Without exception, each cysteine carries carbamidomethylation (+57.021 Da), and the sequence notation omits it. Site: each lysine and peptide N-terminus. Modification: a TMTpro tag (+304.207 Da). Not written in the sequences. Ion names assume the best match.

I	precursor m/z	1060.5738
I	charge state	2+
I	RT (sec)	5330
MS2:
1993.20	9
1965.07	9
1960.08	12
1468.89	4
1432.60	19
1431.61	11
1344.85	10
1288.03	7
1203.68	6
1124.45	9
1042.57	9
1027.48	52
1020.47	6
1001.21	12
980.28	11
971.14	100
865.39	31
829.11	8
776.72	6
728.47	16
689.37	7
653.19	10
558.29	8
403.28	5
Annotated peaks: 558.29 b3-H2O, 653.19 y3, 689.37 b4, 776.72 b5, 1042.57 y6, 1344.85 y9, 1431.61 y10
Interpretation: VATISGNMFNQMAK
Probability: 90%
Competing matches: none close
Elemental formula: C80[13C]14H156N20[15N]4O26S2
Calculated mass: 2119.1415 Da
Bond coverage: 4 of 13
Precursor neutral mass: 2119.133 Da
Order taken from the database: V1-I4, G6-M8, F9-Q11, M12-K14

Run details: Species sampled: Macaca mulatta. Sample conditions: run type: fraction series; material: seminal fluid; mixed conditions: pre-THC, moderate THC, heavy THC and post-discontinuation samples plus pooled reference. Enzymatic digestion was performed using trypsin. Spectrometer: Orbitrap Fusion. Low-resolution MS/MS; allow 0.5 m/z on fragment masses.